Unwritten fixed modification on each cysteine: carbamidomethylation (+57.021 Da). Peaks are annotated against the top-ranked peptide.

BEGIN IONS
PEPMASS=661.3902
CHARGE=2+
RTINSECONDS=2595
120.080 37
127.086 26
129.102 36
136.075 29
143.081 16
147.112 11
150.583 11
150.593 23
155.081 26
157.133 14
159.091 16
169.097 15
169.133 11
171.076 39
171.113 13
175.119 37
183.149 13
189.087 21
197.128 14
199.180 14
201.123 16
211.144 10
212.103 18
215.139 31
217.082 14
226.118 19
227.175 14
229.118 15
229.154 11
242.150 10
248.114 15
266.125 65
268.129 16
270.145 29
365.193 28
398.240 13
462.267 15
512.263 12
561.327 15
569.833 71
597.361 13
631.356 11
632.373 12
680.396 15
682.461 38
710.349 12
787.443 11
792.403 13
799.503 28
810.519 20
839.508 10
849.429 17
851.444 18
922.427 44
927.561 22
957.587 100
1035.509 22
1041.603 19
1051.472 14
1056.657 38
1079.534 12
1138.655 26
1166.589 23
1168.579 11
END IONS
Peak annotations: 175.119 (y1), 682.461 (y6), 810.519 (y7), 957.587 (y8), 1056.657 (y9), 597.361 (y10^2), 266.125 (b3), 365.193 (b4), 512.263 (b5), 248.114 (b3-H2O), 120.080 (F immonium)
Best candidate: GAHVFQPLLIAR [0.99]
Chemical formula: C62H100N18O14 | Matched intensity: 29% | Backbone bonds with an ion: 6 of 11 | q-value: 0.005 | Protein: Leucine-rich repeat LGI family member 4 (LGI4, Q8N135) | Residues: 452-463 | Protein's organism: Homo sapiens | Observed mass: 1320.766 Da | Residues the ladder does not order: G1-A2, P7-A11

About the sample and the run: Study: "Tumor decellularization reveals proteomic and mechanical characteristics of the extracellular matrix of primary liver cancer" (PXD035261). organism=Homo sapiens. Digest: trypsin. Instrument: Orbitrap Fusion Lumos, HCD.